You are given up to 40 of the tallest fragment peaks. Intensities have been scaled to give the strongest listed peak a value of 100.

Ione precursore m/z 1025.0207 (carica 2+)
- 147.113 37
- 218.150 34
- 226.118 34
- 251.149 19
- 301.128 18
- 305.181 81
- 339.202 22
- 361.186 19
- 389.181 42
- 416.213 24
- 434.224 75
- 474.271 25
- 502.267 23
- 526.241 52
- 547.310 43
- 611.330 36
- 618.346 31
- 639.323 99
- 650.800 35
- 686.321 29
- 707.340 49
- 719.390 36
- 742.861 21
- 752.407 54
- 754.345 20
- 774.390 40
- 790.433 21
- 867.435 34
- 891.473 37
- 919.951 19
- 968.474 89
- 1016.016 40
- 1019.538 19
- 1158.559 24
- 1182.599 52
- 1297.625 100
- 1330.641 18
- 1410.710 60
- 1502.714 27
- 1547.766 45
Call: IPGAYHIDYQTATAIESAK
Probability correct: 0.99
PTMs: none
Molecular formula: C92H141N23O30
Theoretical neutral mass: 2048.0215 Da
Explained intensity: 93%
Backbone bonds with an ion: 17 of 18
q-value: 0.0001
Protein: Carbon monoxide dehydrogenase/acetyl-CoA synthase subunit beta (P27989)
Location: 380-398
Organism: Moorella thermoacetica
Measured neutral mass: 2048.027 Da
Order taken from the database: G3-A4
Assigned peaks: 147.113 -> y1 | 218.150 -> y2 | 305.181 -> y3 | 434.224 -> y4 | 547.310 -> y5 | 618.346 -> y6 | 719.390 -> y7 | 790.433 -> y8 | 891.473 -> y9 | 1019.538 -> y10 | 1182.599 -> y11 | 1297.625 -> y12 | 1410.710 -> y13 | 1547.766 -> y14 | 774.390 -> y14 2+ | 919.951 -> y17 2+ | 968.474 -> y18 2+ | 339.202 -> b4 | 502.267 -> b5 | 639.323 -> b6 | 752.407 -> b7 | 867.435 -> b8 | 1158.559 -> b10 | 1330.641 -> b12 | 1502.714 -> b14 | 416.213 -> y4-H2O | 707.340 -> b13-H2O 2+ | 742.861 -> b14-H2O 2+ | 474.271 -> a5 | 611.330 -> a6 | 1016.016 -> precursor-H2O 2+ | 226.118 -> internal PGA | 251.149 -> internal HI | 301.128 -> internal YH | 389.181 -> internal PGAY | 526.241 -> internal PGAYH

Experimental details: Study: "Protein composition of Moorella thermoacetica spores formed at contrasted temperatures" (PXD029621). The sample is from Moorella thermoacetica ATCC 39073. Protease: trypsin. Fragmentation: HCD; instrument: Exactive Plus.